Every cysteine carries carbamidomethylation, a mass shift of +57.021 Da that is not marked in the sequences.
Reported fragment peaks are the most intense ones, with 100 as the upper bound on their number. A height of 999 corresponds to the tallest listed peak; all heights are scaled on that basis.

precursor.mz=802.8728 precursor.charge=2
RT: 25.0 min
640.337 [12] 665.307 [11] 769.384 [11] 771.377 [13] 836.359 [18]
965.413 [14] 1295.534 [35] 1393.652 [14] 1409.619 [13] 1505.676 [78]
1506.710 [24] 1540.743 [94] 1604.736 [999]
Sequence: VPISGWEGDNM[Oxidation]IDR
Reliability: probable
Also possible: none found
Formula: C68H105N19O24S; Calculated mass: 1603.7301 Da; Mass error: +0.6 ppm; Matched intensity: 87%; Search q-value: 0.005; Termini: one end was not made by the enzyme
Fragment ions: 640.34 [b6], 769.38 [b7], 836.36 [y7], 965.41 [y8], 1295.53 [y11], 1505.68 [y13], 1604.74 [prec]

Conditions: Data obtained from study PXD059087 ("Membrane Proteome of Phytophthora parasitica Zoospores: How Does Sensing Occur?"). Sample species: Phytophthora nicotianae. Recorded for this sample: material: zoospore cell body membrane fraction; time: zoospore stage; medium: V8 liquid medium, then 2% water agar for 7 days, zoospores released in water; extract: membrane-enriched (Mem-PER), SDS-PAGE gel band in-gel tryptic digest. The peptides result from digestion with trypsin. Data acquired on timsTOF Pro.